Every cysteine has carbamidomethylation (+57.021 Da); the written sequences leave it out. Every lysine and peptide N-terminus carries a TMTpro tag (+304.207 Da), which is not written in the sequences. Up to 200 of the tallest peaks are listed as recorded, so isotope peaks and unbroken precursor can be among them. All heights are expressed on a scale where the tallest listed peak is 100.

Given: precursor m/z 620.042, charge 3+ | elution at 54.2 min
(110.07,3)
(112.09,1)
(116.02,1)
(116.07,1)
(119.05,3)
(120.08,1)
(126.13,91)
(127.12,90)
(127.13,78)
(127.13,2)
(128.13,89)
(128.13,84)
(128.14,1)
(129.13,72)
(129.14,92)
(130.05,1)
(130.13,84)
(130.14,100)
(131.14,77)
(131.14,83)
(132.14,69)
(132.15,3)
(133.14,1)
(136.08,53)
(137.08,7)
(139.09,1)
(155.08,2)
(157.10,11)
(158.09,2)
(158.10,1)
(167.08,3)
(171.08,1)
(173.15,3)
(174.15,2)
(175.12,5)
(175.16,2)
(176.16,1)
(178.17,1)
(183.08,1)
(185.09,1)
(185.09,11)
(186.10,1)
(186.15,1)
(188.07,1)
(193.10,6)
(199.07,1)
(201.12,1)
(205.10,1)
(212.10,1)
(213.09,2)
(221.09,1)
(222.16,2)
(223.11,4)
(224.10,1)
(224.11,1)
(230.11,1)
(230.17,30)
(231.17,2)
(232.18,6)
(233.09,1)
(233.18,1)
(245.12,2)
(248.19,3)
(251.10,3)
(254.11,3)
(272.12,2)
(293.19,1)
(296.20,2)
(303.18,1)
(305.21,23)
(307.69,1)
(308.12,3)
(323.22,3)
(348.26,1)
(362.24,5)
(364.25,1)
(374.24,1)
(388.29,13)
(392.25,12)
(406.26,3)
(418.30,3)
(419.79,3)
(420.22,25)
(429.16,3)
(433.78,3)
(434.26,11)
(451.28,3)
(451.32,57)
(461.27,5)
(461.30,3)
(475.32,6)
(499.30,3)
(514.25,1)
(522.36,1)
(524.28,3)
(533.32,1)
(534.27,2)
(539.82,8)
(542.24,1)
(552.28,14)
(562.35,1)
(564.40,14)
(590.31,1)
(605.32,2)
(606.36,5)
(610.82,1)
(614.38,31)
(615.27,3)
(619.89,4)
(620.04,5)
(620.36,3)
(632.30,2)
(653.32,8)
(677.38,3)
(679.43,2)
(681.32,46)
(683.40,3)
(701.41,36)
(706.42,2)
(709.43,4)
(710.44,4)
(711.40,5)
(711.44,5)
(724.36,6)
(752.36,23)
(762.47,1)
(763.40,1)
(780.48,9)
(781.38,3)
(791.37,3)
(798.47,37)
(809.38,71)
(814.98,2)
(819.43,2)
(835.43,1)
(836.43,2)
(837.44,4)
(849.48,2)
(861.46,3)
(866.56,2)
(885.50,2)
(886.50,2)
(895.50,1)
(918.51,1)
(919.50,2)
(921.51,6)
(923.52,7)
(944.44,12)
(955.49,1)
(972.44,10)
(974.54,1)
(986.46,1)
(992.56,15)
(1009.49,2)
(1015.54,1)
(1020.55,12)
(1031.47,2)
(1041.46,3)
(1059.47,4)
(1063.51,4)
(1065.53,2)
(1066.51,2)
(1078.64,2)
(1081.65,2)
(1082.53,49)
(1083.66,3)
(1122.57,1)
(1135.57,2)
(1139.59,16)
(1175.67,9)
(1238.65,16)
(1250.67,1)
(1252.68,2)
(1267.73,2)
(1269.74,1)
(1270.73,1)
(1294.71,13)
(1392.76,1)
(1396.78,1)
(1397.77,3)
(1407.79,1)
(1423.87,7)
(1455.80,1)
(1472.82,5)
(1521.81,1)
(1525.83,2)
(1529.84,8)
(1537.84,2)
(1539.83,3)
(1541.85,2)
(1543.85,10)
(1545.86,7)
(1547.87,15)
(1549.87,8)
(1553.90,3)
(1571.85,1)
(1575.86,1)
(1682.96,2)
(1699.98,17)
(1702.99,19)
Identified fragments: 451.32 is y1 +K, 564.40 is y2 +I, 679.43 is y3 +D, 780.48 is y4 +T, 895.50 is y5 +D, 992.56 is y6 +P, 434.26 is b1 +E, 866.56 is b2 +K, 433.78 is b2^2, 1078.64 is b4 +PD, 539.82 is b4^2, 1294.71 is b6 +TD, 1407.79 is b7 +I, 762.47 is y4-H2O, 974.54 is y6-H2O, 406.26 is a1, 620.04 is precursor^3, 305.21 is tag ion, 126.13 is tag reporter, 127.12 is tag reporter, 127.13 is tag reporter, 127.13 is tag reporter, 128.13 is tag reporter, 128.13 is tag reporter, 128.14 is tag reporter, 129.13 is tag reporter, 129.14 is tag reporter, 130.13 is tag reporter, 130.14 is tag reporter, 131.14 is tag reporter, 131.14 is tag reporter, 132.14 is tag reporter, 132.15 is tag reporter, 133.14 is tag reporter
Best candidate: EKPDTDIK - 0.90
Chemical formula: C64[13C]21H143N13[15N]6O25 | Bond coverage: 7 of 7 | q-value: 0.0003 | Protein: Sulfate transporter (Slc26a2, Q62273) | Protein positions: 60-67 | Organism: Mus musculus | Observed mass: 1857.104 Da | Stretches of unproven order: none
Likely also present: SCEAGYSPSYK [z=3] - 552.28 is b2, 614.38 is y2, 681.32 is b3, 701.41 is y3, 752.36 is b4, 798.47 is y4, 809.38 is b5, 885.50 is y5, 972.44 is b6, 1059.47 is b7

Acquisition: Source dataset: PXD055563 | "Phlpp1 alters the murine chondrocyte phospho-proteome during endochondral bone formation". Sample: Mus musculus. Sample conditions: material: chondrocytes; extract: total protein (unenriched); fraction: 02. For digestion, trypsin was used. Analysis was carried out on Orbitrap Fusion Lumos.